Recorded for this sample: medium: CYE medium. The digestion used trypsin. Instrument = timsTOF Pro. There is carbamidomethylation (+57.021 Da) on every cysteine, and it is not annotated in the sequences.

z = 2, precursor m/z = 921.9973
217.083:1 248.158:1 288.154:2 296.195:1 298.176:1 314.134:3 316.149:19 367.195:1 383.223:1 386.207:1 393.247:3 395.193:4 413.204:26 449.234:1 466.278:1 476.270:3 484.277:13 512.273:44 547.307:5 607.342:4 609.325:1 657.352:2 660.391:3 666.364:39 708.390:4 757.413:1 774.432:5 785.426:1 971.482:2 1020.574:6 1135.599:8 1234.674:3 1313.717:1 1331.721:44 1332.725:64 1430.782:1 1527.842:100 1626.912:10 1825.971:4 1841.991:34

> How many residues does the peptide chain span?
Residues: 17.

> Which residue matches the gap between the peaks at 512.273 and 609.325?
Gap 97.052: proline (P), residue mass 97.053.

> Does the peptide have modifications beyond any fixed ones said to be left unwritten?
No, none to report.

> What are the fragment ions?
248.16 y2 +TK; 476.27 y4 +DI; 547.31 y5 +A; 660.39 y6 +I; 774.43 y7 +N; 1020.57 y9 +VF; 1135.60 y10 +D; 1234.67 y11 +V; 1331.72 y12 +P; 666.36 y12 2+; 1430.78 y13 +V; 1527.84 y14 +P; 1626.91 y15 +V; 217.08 b2 +TD; 316.15 b3 +V; 413.20 b4 +P; 512.27 b5 +V; 609.33 b6 +P; 708.39 b7 +V; 757.41 y7-NH3; 1313.72 y12-H2O; 657.35 y12-H2O 2+; 395.19 b4-H2O; 288.15 a3; 484.28 a5; 296.20 int. VPV; 393.25 int. VPVP; 607.34 int. PVPVDV; 1332.73 y12 isotope

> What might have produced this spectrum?
1) TDVPVPVDVFNIADITK: 99%

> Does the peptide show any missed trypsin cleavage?
None.

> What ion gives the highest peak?
m/z 1527.842 is assigned as y14, that is, the last 14 residues (PVPVDVFNIADITK), charge 1+.

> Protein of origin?
Iron complex outermembrane recepter protein (SAMN05444388_101451, A0A1M5GK54), residues 50 to 66 (other genes whose proteins hold it: 1).